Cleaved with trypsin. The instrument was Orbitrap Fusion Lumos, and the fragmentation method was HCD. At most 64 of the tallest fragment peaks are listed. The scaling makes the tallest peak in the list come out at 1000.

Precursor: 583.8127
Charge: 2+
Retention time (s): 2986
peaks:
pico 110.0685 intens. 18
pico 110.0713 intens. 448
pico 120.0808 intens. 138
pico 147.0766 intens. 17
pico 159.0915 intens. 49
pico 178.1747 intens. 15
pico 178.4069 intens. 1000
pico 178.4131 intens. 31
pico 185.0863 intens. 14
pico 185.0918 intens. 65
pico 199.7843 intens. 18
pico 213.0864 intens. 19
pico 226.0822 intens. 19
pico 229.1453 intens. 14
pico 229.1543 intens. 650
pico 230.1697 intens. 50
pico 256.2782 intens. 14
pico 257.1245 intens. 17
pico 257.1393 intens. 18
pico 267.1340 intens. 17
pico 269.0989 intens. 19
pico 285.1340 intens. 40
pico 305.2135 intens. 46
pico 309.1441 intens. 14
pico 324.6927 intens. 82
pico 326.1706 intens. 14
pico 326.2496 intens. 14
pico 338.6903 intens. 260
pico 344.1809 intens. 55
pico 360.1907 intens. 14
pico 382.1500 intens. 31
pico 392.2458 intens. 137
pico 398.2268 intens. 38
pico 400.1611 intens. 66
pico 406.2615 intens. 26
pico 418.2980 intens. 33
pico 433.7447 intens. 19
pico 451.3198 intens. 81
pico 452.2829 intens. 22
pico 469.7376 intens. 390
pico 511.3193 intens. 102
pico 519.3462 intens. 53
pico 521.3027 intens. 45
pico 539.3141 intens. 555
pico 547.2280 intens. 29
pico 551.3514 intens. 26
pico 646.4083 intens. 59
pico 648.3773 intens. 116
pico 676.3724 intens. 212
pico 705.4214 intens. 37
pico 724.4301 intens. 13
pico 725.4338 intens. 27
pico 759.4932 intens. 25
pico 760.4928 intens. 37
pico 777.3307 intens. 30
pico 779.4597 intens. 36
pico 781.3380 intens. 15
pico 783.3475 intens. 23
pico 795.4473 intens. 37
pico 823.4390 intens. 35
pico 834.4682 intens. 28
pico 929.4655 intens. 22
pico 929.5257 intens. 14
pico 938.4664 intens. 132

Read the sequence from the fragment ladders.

Precursor: m/z 583.8127; charge: 2+; neutral mass: 1165.611 Da.

b-ion series, N-terminus onward, starting at 1.007 (a proton):
b1 392.2458: +391.2385 = S with the terminal +304.21
b2 539.3141: +147.0683 = F
b3 676.3724: +137.0583 = H
b4 823.4390: +147.0666 = F
b5 938.4664: +115.0274 = D
Last b -> MH+ - H2O (whole peptide): 210.14 = possibly L/I + P (order not shown)

These singly charged ions give only part of the sequence: [TMTpro]-SFHFD[210.14].

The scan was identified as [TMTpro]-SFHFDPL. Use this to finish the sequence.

The gap of 210.14 is PL, calculated 210.137.
The peptide's calculated mass is 1165.609 Da.

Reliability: 0.90
Ion assignments: y2 +PL (229.1543) | y3 +D (344.1809) | b1 +[TMTpro]-S (392.2458) | b2 +F (539.3141) | b3 +H (676.3724) | b4 +F (823.4390) | b5 +D (938.4664) | b5^2 (469.7376) | y3-H2O (326.1706) | b2-H2O (521.3027) | a2 (511.3193) | a3 (648.3773) | a4 (795.4473) | DP-CO internal (185.0918) | DP internal (213.0864) | FH-CO internal (257.1393) | FH internal (285.1340) | HFD internal (400.1611) | FHFD internal (547.2280) | immonium H (110.0713) | immonium F (120.0808) | intact tag (305.2135)